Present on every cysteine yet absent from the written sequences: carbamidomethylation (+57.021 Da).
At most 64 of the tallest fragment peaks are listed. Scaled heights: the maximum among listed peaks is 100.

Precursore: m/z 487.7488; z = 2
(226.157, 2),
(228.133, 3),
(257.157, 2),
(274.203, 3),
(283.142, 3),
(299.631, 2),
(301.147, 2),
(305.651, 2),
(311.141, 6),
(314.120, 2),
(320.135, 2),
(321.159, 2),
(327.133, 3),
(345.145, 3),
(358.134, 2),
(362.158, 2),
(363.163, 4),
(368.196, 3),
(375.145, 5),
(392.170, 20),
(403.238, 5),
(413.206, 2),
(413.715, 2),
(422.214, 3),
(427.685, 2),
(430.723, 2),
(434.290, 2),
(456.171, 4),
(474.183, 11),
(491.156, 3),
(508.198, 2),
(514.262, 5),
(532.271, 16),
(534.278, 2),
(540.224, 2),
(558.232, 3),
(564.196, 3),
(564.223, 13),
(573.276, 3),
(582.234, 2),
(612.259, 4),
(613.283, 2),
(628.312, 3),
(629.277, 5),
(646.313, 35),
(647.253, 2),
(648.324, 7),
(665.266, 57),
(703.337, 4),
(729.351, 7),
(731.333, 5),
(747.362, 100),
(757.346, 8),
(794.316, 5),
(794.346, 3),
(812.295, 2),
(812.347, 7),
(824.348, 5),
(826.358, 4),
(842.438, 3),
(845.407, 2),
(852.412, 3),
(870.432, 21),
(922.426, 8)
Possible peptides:
1. NLTNEEVR	very high
PTMs: none | Calculated monoisotopic mass: 973.4829 Da | Error: +0.2 ppm | Bond coverage: 4 of 7 | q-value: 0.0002 | Protein: TonB-dependent receptor (CCNA_00214, A0A0H3C421) | Species: Caulobacter vibrioides | Neutral mass: 973.483 Da | Stretches of unproven order: E5-R8
Identified fragments: 228.133 = b2, 257.157 = y2-17, 422.214 = y7-17^2+, 430.723 = y7^2+, 474.183 = int(TNEE), 514.262 = y4-18, 532.271 = y4, 646.313 = y5, 729.351 = y6-18, 747.362 = y6, 842.438 = y7-18

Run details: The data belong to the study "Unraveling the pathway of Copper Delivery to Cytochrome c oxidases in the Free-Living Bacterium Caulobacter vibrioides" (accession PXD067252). The sample was taken from Caulobacter vibrioides NA1000. Sample details: strain: NA1000; material: whole cells. Proteins were proteolysed with trypsin. The data come from timsTOF Pro.